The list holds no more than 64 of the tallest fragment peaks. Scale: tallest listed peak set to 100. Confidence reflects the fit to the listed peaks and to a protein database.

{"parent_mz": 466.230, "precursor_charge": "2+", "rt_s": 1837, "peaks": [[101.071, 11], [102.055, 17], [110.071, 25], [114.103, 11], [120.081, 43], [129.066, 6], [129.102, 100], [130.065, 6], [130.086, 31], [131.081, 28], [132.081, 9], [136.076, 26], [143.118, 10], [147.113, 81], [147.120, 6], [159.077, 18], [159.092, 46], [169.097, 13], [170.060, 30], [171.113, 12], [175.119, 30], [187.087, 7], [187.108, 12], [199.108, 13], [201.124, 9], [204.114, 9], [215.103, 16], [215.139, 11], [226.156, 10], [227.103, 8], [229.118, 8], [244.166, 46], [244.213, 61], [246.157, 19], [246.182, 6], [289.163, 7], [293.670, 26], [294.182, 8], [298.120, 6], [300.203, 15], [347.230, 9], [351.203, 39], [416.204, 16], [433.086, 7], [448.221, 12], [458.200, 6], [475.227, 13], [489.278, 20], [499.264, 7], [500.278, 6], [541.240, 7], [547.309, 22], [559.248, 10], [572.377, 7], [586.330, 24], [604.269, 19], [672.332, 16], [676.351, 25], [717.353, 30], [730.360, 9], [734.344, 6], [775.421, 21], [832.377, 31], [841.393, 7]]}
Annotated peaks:
175.119: y1 +R
246.157: y2 +A
475.227: y4 +ND
604.269: y5 +E
717.353: y6 +L
832.377: y7 +D
215.103: b2 +VD
458.200: y4-NH3
187.108: a2
102.055: immonium E
Best hit: VDLENDAR
ID confidence: very likely
PTMs: none | Monoisotopic mass: 930.4407 Da | Intensity explained: 16% | Bond coverage: 6 of 7 | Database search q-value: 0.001 | Protein: Rab family GTPase (EHI_068230, A0A8U0WPQ5) | Organism: Entamoeba histolytica | Neutral mass: 930.445 Da

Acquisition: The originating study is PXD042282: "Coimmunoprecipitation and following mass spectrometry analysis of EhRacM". The material is from Entamoeba histolytica HM-1:IMSS. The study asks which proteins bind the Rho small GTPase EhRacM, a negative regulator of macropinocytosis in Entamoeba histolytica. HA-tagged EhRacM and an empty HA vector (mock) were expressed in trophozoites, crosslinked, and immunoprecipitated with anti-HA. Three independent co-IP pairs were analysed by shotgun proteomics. The proteins were cleaved with trypsin. The instrument used was Orbitrap Fusion Lumos.